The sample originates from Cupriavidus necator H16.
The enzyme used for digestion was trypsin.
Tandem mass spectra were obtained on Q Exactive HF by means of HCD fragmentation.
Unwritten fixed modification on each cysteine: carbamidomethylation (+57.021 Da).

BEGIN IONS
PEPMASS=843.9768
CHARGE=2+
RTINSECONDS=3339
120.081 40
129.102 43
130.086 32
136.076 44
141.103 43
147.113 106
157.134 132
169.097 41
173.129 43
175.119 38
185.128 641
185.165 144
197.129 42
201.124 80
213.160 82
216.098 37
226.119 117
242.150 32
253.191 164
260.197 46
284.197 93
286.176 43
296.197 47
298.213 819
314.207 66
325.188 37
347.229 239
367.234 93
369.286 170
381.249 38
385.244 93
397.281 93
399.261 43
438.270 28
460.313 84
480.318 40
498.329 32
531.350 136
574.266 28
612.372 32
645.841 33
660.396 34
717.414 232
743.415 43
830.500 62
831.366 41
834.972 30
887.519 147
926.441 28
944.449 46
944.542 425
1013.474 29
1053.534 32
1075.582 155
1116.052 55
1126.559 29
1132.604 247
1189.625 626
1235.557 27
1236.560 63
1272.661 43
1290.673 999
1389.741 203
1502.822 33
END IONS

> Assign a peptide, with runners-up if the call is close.
IALVTGGMGGLGEAISIK
Certainty: high, 99%

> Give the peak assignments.
129.102,y_1-H2O
130.086,y_1-NH3
147.113,y_1
157.134,a_2
173.129,int. VT-CO
185.128,b_2
185.165,int. LV-CO
201.124,int. VT
213.160,int. LV
216.098,int. TGG
260.197,y_2
284.197,int. ALV
296.197,int. LVT-H2O
298.213,b_3
314.207,int. LVT
347.229,y_3
369.286,a_4
385.244,int. ALVT
397.281,b_4
460.313,y_4
480.318,b_5-H2O
498.329,b_5
531.350,y_5
612.372,b_7
645.841,y_14²⁺
660.396,y_6
717.414,y_7
743.415,b_8
830.500,y_8
834.972,prec-H2O²⁺
887.519,y_9
944.542,y_10
1075.582,y_11
1132.604,y_12
1189.625,y_13
1272.661,y_14-H2O
1290.673,y_14
1389.741,y_15
1502.822,y_16

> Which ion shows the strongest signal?
Peak m/z 1290.673 -> y_14: the last 14 residues (TGGMGGLGEAISIK), charge 1+.